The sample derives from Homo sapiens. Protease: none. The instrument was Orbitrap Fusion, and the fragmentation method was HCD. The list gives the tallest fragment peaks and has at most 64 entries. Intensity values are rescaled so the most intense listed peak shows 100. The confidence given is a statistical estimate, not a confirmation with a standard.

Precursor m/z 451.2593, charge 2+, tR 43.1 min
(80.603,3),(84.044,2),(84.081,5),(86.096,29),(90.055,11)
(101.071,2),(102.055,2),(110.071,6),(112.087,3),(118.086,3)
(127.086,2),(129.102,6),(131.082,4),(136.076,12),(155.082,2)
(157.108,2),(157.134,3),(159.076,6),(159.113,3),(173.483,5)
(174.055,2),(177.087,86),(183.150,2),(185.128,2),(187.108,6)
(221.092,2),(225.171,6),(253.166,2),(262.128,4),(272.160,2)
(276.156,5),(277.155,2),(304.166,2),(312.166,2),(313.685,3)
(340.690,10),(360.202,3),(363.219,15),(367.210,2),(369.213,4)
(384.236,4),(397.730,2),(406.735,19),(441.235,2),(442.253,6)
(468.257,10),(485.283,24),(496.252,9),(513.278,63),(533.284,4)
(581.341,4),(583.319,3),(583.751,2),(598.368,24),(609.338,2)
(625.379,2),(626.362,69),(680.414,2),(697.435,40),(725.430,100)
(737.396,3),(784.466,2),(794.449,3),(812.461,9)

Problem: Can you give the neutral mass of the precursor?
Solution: By the relation M = (m/z − 1.00728) × 2, M is 900.504 Da.

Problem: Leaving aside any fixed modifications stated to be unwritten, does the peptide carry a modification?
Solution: No, there is none to report.

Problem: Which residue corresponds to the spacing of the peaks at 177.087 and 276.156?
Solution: The residue mass of valine (V) is 99.068, which matches the gap of 99.069.

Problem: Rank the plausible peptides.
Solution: RLGGEIVSA
ID confidence: good
Runners-up: RVQELVSA, speculative

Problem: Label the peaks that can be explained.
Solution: 84.044 = immonium E-H2O; 86.096 = immonium L/I; 90.055 = y1; 102.055 = immonium E; 112.087 = immonium R-NH3; 159.076 = y2-H2O; 159.113 = int VS-CO; 177.087 = y2; 187.108 = int VS; 253.166 = b2-NH3; 276.156 = y3; 313.685 = b6++; 363.219 = b7++; 367.210 = b4-NH3; 384.236 = b4; 397.730 = b8-H2O++; 406.735 = b8++; 442.253 = precursor-H2O++; 485.283 = a5; 496.252 = b5-NH3; 513.278 = b5; 598.368 = a6; 609.338 = b6-NH3; 626.362 = b6; 697.435 = a7; 725.430 = b7; 784.466 = a8; 794.449 = b8-H2O; 812.461 = b8

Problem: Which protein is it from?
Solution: tRNA dimethylallyltransferase (TRIT1, Q9H3H1), residues 46 to 54.

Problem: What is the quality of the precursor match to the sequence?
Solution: The calculated value is m/z 451.2587, and the resulting error is +1.3 ppm.

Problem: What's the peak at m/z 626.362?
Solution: m/z 626.362 is due to b6, that is, the first 6 residues (RLGGEI), charge 1+.

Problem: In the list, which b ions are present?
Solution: b4, b5, b6, b7 and b8.